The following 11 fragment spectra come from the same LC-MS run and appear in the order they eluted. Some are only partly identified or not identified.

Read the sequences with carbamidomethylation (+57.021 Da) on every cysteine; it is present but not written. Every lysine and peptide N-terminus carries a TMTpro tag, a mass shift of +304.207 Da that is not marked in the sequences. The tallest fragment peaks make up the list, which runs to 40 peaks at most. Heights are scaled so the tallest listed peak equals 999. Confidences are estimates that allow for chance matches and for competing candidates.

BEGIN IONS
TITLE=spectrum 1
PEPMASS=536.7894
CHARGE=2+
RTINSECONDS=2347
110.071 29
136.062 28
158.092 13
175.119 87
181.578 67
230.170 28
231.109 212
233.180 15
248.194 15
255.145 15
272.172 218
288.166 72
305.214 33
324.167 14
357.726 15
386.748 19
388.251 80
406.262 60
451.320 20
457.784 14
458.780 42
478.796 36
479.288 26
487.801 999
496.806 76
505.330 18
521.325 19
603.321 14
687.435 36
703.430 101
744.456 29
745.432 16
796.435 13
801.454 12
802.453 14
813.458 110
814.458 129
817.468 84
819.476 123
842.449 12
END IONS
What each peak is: none made
Matches: no confident match

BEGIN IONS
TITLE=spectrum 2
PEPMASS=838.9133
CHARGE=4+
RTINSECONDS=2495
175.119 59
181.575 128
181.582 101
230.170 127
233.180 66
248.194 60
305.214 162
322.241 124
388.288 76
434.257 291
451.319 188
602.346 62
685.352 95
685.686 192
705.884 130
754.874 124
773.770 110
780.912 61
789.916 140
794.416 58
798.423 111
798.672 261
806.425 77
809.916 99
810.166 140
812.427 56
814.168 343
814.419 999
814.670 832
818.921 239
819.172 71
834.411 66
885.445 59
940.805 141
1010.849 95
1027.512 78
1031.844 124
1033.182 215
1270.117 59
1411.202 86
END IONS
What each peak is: none made
Matches: no peptide assigned

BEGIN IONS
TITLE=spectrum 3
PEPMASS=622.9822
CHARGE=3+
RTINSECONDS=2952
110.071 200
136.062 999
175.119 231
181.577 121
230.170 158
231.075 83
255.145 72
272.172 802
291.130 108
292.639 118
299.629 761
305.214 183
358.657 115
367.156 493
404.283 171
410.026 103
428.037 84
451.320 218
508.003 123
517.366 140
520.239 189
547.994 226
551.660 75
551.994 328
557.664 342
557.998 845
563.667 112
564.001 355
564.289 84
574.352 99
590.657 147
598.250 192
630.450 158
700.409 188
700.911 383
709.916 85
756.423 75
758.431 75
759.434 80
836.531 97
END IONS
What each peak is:
110.071	immonium H
175.119	y1
255.145	y2-NH3
272.172	y2
305.214	intact tag
404.283	b1
517.366	b2
630.450	b3
836.531	b5-H3PO4
Matches: {"VLLHS[Phospho]PGRPSS[Phospho]PR": 0.40, "VLLHSPGRPS[Phospho]S[Phospho]PR": 0.10}
Too few site-determining ions to place the modification firmly.

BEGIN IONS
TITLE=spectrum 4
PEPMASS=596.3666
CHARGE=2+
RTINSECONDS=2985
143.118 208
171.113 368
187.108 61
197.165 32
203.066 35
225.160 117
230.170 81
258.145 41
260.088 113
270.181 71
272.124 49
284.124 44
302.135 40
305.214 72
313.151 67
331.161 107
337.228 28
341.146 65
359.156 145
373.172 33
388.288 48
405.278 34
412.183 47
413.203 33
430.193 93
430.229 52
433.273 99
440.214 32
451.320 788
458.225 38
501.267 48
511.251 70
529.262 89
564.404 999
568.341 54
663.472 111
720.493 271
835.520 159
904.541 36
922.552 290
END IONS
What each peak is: none made
Matches: no reliable match

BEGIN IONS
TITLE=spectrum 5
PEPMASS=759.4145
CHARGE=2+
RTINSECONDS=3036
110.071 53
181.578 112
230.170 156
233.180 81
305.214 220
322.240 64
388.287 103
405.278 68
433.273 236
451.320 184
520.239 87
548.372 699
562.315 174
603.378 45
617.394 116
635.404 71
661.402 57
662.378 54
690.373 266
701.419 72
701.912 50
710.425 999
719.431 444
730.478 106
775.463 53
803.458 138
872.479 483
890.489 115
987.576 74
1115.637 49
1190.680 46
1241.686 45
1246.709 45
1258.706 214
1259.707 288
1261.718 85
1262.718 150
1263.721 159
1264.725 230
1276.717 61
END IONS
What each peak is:
305.214	intact tag
405.278	a1
433.273	b1
451.320	y1
548.372	y2
562.315	b2
617.394	y3-H3PO4
662.378	a3
690.373	b3
710.425	prec-H3PO4^2
730.478	y4-H3PO4
775.463	a4
803.458	b4
872.479	b5-H3PO4
987.576	y6-H3PO4
Matches: {"QEQLS[Phospho]PK": 0.95}
Calculated monoisotopic mass: 1516.8148 Da
Protein match: Nuclear receptor coactivator 3 (Ncoa3, O09000)
Organism: Mus musculus

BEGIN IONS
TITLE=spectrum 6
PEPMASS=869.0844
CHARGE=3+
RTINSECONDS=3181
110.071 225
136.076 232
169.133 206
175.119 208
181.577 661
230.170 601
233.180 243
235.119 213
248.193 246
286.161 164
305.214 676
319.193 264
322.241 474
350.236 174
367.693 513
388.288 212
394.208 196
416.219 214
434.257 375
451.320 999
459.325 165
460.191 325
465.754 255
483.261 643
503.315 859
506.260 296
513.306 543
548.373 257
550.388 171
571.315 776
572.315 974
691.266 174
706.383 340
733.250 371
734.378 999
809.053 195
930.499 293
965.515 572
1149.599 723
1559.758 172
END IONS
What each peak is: none made
Matches: unknown

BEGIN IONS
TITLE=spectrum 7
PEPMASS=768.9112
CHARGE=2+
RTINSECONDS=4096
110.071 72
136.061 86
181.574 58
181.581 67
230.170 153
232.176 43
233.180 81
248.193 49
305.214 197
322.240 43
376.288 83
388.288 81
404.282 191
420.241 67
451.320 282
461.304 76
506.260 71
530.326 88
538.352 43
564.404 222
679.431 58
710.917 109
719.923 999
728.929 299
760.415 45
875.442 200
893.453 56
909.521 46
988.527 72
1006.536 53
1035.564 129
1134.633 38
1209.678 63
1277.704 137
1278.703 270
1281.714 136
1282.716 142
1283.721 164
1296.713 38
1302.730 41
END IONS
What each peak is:
305.214	intact tag
376.288	a1
404.282	b1
451.320	y1
461.304	b2
530.326	b3-H3PO4
538.352	y2
719.923	prec-H3PO4^2
909.521	y5
988.527	b7-H3PO4
1035.564	y7-H3PO4
Matches: {"VGS[Phospho]LEESK": 0.40}

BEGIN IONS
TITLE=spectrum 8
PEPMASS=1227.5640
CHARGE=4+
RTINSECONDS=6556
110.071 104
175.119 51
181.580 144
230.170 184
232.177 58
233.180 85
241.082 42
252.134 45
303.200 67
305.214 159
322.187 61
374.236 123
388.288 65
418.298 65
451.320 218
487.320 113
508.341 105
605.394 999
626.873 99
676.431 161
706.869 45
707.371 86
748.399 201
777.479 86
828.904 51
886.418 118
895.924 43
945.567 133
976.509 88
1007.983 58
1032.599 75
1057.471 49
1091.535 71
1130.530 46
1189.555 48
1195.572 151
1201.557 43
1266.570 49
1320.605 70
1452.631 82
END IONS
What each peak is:
110.071	immonium H
303.200	y3^2
305.214	intact tag
451.320	y1
487.320	b2-H3PO4
508.341	y2
605.394	y3
676.431	y4
706.869	b10-H3PO4^2
777.479	y5
828.904	b12-H3PO4^2
886.418	b13-H3PO4^2
945.567	y7
1032.599	y8
Matches: {"S[Phospho]LPEALRDEDEDDLEEEEEEQDHQGPLEVDSPATAPGK": 0.90}
Calculated monoisotopic mass: 4906.2326 Da
Protein match: Microtubule organization protein AKNA (Akna, Q80VW7)
Organism: Mus musculus

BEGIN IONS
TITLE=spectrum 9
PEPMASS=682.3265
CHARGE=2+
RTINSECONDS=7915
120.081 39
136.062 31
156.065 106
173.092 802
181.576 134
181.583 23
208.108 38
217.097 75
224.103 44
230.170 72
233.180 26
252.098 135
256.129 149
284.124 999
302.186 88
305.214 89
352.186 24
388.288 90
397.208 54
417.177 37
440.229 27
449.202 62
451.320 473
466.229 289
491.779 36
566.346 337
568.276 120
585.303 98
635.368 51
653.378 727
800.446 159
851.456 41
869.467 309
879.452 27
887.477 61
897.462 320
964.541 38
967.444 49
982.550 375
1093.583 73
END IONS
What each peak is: none made
Matches: unknown

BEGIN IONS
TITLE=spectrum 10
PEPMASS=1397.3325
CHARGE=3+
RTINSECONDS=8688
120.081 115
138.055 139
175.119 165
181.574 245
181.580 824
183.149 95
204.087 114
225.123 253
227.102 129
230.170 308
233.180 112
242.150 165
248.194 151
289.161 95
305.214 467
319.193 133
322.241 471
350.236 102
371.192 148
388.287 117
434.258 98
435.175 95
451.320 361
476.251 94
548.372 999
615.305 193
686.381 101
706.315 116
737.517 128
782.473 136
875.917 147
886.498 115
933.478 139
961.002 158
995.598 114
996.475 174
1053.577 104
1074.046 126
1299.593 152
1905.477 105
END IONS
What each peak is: none made
Matches: no reliable match

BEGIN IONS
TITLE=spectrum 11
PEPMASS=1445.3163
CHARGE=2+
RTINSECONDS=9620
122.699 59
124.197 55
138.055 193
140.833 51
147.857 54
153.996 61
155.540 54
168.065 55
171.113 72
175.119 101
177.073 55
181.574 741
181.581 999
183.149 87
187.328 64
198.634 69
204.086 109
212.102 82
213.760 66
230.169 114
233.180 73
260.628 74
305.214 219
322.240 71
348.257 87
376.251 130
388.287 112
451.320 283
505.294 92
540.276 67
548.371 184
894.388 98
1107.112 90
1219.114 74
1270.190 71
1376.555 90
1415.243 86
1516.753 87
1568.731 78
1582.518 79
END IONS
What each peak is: none made
Matches: unassigned

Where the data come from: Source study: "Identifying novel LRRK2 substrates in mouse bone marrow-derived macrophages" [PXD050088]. The sample originates from Mus musculus. Cells lysed in urea buffer, reduced, alkylated, digested with LysC and trypsin, TMTpro 16-plex labelled and pooled. Phosphopeptides enriched by sequential metal oxide affinity chromatography (SMOAC), basic reversed-phase fractionated, analysed on an Orbitrap Eclipse with HCD MS2 or SPS MS3. The enzyme used for digestion was trypsin. Fragmentation by HCD; spectra measured on Orbitrap Eclipse.